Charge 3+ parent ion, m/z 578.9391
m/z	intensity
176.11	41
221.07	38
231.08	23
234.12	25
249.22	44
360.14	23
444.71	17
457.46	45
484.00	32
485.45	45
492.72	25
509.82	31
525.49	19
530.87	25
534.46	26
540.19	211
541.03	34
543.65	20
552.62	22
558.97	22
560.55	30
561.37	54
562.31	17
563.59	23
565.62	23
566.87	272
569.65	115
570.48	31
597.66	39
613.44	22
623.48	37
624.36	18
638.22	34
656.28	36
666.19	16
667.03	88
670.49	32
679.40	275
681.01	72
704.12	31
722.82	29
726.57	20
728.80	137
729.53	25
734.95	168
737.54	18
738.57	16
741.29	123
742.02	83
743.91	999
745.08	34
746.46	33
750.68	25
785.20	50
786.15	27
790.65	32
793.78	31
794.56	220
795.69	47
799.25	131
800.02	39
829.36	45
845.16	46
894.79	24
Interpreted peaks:
y5 613.44
y7 829.36
y9^2+ 540.19
y11^2+ 679.40
y12^2+ 743.91
y13^2+ 794.56
b2 249.22
b5 656.28
y12-H2O^2+ 734.95
Top hit: FTEYDNK(+8.01)TDESIEK(+8.01)
Confidence in the match: 99%
Elemental formula: C62[13C]12H111N13[15N]4O30; Monoisotopic mass: 1733.7967 Da; Intensity explained: 46%; Bond coverage: 6 of 13; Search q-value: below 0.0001; Protein match: Uncharacterized protein (NWMN_1645, A0A0H3K8U0); Protein positions: 93-106; Observed mass: 1733.795 Da

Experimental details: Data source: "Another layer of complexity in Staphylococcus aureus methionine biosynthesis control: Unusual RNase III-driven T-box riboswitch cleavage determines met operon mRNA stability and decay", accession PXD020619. The analysed material came from Staphylococcus aureus subsp. aureus str. Newman. The digesting enzyme was trypsin. Fragment ions were generated by CID. Fragment tolerance: 0.5 m/z.